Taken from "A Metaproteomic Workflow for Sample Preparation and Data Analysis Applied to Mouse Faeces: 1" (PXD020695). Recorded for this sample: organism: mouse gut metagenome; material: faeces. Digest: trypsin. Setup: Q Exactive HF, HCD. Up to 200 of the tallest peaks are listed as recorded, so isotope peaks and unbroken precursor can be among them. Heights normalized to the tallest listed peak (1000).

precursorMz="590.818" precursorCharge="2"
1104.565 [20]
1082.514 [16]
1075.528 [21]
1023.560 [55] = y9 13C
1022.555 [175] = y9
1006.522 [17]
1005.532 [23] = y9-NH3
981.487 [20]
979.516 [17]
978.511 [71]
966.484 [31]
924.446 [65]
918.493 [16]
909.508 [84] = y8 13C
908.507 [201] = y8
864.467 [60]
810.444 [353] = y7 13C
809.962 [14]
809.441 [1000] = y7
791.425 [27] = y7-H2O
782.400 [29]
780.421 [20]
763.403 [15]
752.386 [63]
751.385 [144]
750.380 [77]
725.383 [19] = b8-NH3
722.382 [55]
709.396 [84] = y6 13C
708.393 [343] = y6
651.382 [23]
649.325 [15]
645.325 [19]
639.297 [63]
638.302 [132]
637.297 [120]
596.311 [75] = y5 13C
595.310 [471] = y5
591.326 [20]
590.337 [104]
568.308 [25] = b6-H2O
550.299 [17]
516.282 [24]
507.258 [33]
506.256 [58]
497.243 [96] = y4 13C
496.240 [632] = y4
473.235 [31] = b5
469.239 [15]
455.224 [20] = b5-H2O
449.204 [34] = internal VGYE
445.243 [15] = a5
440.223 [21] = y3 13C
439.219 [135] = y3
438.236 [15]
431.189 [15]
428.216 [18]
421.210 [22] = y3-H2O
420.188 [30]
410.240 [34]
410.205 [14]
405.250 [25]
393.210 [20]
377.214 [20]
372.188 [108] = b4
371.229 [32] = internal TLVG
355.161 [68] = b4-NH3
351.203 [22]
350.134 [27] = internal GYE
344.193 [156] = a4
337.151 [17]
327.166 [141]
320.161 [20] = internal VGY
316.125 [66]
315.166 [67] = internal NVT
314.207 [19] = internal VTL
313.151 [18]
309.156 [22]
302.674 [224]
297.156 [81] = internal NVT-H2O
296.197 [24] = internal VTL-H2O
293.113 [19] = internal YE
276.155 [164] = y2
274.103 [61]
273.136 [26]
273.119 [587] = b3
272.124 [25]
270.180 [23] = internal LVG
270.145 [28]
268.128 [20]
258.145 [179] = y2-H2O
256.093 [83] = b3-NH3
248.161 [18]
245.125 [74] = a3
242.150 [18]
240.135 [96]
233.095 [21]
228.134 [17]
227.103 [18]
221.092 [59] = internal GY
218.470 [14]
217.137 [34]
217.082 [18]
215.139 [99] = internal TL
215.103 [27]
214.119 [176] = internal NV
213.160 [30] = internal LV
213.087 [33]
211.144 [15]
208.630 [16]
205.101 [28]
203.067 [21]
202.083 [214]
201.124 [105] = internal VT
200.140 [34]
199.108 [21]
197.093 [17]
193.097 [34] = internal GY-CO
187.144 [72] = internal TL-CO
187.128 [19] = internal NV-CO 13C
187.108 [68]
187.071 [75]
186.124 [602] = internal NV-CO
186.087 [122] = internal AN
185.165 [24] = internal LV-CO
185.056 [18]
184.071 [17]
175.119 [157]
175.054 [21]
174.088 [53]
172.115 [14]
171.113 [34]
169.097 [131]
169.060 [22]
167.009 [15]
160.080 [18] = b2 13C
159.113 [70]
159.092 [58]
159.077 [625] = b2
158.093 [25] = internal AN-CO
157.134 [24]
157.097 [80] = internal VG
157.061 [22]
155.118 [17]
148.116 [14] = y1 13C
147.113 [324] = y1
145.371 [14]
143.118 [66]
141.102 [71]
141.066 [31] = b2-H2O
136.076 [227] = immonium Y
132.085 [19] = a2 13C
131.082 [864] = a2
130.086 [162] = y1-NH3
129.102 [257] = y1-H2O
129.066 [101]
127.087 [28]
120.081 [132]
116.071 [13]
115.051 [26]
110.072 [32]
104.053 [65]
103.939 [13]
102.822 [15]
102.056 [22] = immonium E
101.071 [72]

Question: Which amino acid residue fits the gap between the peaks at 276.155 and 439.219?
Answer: Delta = 163.064; match: tyrosine (Y) (residue mass 163.063).

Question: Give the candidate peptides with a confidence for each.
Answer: SANVTLVGYEK
Confidence: 99%
Alternative assignments: none in contention

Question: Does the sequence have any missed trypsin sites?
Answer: None.